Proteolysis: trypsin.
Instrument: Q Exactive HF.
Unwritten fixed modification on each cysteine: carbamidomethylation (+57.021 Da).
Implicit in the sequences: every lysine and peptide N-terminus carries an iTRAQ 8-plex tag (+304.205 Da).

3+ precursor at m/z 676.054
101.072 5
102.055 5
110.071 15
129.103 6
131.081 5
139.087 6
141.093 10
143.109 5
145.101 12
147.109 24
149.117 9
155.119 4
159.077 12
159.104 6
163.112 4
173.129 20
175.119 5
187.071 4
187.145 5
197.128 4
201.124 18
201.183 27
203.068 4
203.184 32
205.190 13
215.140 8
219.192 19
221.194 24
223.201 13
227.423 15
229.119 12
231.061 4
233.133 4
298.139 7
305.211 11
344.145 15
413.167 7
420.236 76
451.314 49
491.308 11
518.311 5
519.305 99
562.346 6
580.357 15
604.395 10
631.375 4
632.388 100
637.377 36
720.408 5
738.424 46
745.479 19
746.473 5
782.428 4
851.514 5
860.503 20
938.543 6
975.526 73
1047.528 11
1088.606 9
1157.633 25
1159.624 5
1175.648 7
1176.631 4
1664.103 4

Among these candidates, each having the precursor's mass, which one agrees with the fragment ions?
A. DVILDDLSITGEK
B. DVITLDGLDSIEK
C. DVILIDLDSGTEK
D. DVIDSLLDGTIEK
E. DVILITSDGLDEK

Result: A, DVILDDLSITGEK. Count the b and y ions that match: 14 for A, 5 for B, 7 for C, 7 for D and 6 for E.

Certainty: almost certain, 99%
Peaks accounted for: 632.388: b3, 519.305: b2, 420.236: b1, 975.526: b6, 451.314: y1, 738.424: y4, 637.377: y3, 1157.633: b8-H2O, 173.129: int(LS-CO), 860.503: b5, 745.479: b4, 201.124: int(LS), 344.145: int(LDD), 580.357: y2, 159.077: int(TG), 229.119: int(LD), 305.211: cleaved tag, 491.308: a2, 604.395: a3, 1088.606: b7, 1175.648: b8, 562.346: y2-H2O, 938.543: y6, 131.081: int(TG-CO), 851.514: y5, 102.055: imm(E), 720.408: y4-H2O, 231.061: int(DD), 187.071: int(GE)